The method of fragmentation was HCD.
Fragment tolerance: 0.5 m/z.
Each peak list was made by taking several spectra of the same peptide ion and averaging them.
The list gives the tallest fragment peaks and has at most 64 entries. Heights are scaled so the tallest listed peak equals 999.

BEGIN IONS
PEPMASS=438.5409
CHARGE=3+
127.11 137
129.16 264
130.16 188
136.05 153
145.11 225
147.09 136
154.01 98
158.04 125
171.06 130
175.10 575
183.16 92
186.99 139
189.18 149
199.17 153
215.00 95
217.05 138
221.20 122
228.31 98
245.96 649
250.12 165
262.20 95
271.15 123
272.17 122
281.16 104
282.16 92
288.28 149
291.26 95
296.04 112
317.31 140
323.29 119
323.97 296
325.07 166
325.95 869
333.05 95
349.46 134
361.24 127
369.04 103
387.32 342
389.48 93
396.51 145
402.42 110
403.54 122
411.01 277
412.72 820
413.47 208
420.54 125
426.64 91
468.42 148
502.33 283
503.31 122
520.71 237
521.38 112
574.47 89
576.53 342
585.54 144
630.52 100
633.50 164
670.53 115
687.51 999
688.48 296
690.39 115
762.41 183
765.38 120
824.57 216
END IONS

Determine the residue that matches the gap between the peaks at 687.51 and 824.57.
With a residue mass of 137.06, histidine (H) matches the gap of 137.06.

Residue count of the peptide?
Its length is 12 residues.

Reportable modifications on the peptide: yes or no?
None to report.

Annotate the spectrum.
y1 = 175.10; y2 = 288.28; y3 = 387.32; y4 = 502.33; y5 = 630.52; y6 = 687.51; y7 = 824.57; y7++ = 412.72; y9++ = 520.71; y10++ = 585.54; b2 = 145.11; b4 = 361.24; y10-H2O++ = 576.53; b2-H2O = 127.11; y4 isotope = 503.31; y6 isotope = 688.48

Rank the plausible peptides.
GSESEHGQDVLR
Certainty: 99%